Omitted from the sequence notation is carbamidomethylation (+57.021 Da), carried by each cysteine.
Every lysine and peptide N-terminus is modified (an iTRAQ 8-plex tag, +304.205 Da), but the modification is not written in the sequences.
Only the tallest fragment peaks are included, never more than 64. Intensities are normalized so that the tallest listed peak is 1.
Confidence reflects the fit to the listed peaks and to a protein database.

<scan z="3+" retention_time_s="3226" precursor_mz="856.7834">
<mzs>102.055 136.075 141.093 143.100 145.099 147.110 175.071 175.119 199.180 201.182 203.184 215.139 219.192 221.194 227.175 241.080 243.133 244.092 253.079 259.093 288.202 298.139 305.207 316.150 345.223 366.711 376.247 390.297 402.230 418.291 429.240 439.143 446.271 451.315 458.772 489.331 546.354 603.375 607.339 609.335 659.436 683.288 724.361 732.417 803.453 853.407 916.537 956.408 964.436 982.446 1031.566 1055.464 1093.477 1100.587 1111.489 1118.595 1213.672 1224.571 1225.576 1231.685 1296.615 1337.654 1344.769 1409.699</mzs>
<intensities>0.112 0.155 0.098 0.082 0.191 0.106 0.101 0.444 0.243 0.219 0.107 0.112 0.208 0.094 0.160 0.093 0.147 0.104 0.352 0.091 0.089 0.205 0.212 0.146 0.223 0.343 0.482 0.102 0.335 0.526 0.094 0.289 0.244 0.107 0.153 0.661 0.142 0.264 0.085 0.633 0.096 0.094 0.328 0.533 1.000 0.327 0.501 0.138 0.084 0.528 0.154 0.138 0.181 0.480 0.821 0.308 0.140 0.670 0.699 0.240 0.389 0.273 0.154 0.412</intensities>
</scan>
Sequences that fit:
1. AINEALN[+0.9840]SLLIEEEDYTGLR (prob. 99%)
Chemical formula: C105[13C]7H182N27[15N]O40; Intensity explained: 70%; Bonds covered: 19 of 19; Stretches of unproven order: none
Peak labels: 102.055 [imm E] | 136.075 [imm Y] | 175.119 [y1] | 199.180 [LL-CO internal] | 215.139 [IE-CO internal] | 227.175 [LL internal] | 241.080 [EE-H2O internal] | 243.133 [IE internal] | 244.092 [NE internal] | 259.093 [EE internal] | 288.202 [y2] | 298.139 [LN[+0.9840]S-H2O internal] | 316.150 [LN[+0.9840]S internal] | 345.223 [y3] | 376.247 [b1] | 429.240 [y4-NH3] | 446.271 [y4] | 489.331 [b2] | 603.375 [b3] | 609.335 [y5] | 724.361 [y6] | 732.417 [b4] | 803.453 [b5] | 853.407 [y7] | 916.537 [b6] | 964.436 [y8-H2O] | 982.446 [y8] | 1031.566 [b7] | 1093.477 [y9-H2O] | 1100.587 [b8-H2O] | 1111.489 [y9] | 1118.595 [b8] | 1213.672 [b9-H2O] | 1224.571 [y10] | 1225.576 [y10 isotope] | 1231.685 [b9] | 1337.654 [y11] | 1344.769 [b10]

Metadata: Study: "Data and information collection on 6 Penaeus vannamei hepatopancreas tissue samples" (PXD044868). Species sampled: Penaeus vannamei. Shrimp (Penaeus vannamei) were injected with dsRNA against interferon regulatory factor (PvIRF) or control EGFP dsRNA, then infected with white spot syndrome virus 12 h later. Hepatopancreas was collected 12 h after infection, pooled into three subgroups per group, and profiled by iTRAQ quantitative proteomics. The sample: material: hepatopancreas; treatment: white spot syndrome virus infection; time: 12 h post infection. Digestion: trypsin. The mass spectrometer was Q Exactive HF.